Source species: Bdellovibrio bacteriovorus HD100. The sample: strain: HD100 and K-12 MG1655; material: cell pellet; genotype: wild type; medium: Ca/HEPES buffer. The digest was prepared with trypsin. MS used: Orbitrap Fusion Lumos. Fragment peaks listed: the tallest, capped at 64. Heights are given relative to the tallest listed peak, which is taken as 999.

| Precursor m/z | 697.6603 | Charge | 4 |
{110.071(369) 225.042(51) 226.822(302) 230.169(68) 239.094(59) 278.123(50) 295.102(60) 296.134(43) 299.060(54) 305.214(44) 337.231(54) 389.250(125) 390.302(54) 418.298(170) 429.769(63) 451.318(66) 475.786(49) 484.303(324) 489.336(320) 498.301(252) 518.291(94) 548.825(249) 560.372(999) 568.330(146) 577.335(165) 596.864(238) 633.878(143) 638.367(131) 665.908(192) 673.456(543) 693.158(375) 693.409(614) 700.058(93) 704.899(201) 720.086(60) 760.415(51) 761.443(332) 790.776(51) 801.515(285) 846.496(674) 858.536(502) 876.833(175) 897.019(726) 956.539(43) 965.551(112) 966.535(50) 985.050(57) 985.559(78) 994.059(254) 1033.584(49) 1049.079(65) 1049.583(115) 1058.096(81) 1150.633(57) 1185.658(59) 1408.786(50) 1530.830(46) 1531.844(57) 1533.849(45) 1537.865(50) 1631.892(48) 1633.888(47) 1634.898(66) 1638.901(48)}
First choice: [TMTpro]-LAAIQGHTGIITDK[TMTpro]EIELTR
Confidence: confident, 99%
Modified residues: a TMTpro tag on the N-terminus and a TMTpro tag on K14
Calculated monoisotopic mass: 2786.6151 Da
Bonds covered: 15 of 19
Taxon: Bdellovibrio bacteriovorus
Neutral mass: 2786.612 Da
Marked peaks:
  110.07 H immonium
  278.12 internal GHT-H2O
  296.13 internal GHT
  305.21 whole tag
  389.25 y3+
  390.30 a1+
  418.30 b1+
  489.34 b2+
  498.30 b7++
  518.29 y4+
  548.83 b8++
  560.37 b3+
  568.33 b9-H2O++
  577.34 b9++
  596.86 y7++
  633.88 b10++
  673.46 b4+
  693.16 precursor-H2O++++
  693.41 precursor-NH3++++
  704.90 y9++
  760.42 y6+
  761.44 y10++
  790.78 y19+++
  801.52 b5+
  846.50 y12++
  858.54 b6+
  897.02 y13++
  956.54 y14-H2O++
  965.55 y14++
  985.05 y15-H2O++
  985.56 y15-H2O++ isotope
  994.06 y15++
  1049.08 y16-H2O++
  1049.58 y16-NH3++
  1058.10 y16++
  1185.66 y19++
  1408.79 y9+